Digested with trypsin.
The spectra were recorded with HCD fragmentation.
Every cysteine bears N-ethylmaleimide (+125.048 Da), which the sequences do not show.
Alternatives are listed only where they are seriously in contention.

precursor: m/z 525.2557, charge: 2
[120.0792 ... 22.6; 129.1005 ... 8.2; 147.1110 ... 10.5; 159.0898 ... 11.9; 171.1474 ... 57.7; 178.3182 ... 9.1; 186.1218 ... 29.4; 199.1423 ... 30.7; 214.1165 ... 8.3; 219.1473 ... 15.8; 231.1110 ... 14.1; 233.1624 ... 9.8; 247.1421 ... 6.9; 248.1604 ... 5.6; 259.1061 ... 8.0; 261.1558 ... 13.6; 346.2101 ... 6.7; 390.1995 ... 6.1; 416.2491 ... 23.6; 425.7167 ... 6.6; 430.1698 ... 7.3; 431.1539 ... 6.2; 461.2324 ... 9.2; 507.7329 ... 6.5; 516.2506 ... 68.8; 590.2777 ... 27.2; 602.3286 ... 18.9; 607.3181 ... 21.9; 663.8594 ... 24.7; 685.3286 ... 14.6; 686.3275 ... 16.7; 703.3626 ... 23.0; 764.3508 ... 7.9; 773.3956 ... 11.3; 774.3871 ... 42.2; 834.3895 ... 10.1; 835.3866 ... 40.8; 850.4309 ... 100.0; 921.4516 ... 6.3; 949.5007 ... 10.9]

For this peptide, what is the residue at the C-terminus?
That is lysine (K).

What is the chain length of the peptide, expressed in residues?
It contains 9 residues.

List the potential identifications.
QFGDWPATK (confident)

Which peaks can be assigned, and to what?
147.1110	y1
248.1604	y2
416.2491	y4
602.3286	y5
774.3871	y7
921.4516	y8
461.2324	y8++
129.1005	y1-H2O
259.1061	b2-NH3
430.1698	b4-H2O
431.1539	b4-NH3
516.2506	parent-H2O++
120.0792	imm(F)
159.0898	imm(W)

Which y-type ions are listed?
y1, y2, y4, y5, y7 and y8.

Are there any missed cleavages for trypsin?
No missed cleavages.